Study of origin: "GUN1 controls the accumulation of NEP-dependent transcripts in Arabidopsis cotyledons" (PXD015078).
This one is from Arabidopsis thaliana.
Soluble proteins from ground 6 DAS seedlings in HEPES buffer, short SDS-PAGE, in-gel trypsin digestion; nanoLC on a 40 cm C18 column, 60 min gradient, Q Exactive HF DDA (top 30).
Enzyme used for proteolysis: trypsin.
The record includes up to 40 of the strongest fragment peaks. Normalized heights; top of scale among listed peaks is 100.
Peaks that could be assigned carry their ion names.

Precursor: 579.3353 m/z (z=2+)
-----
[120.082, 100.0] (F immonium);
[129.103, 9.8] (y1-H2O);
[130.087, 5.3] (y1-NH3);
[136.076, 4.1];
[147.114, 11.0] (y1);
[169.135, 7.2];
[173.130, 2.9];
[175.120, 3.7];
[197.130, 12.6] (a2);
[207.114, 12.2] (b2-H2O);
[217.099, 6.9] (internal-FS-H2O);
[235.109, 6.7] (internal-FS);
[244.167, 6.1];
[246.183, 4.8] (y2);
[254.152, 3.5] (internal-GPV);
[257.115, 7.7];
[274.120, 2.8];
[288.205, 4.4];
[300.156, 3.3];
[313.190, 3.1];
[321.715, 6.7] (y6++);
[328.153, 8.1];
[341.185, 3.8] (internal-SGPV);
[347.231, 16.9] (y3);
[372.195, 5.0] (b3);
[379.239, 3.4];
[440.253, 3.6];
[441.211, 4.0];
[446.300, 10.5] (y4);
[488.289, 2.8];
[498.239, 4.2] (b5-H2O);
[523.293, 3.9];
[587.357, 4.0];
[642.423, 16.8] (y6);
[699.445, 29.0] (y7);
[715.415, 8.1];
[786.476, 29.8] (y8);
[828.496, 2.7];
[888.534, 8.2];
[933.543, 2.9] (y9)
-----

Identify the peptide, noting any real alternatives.
(pyro)-QIFSGPVVTVK (very high, 99%)

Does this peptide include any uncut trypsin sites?
There are none.

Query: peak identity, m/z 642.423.
Assignment for m/z 642.423: y6, i.e. the last 6 residues (PVVTVK), charge 1+.

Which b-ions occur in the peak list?
b3.

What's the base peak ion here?
At m/z 120.082: F immonium, corresponding to the immonium ion of phenylalanine.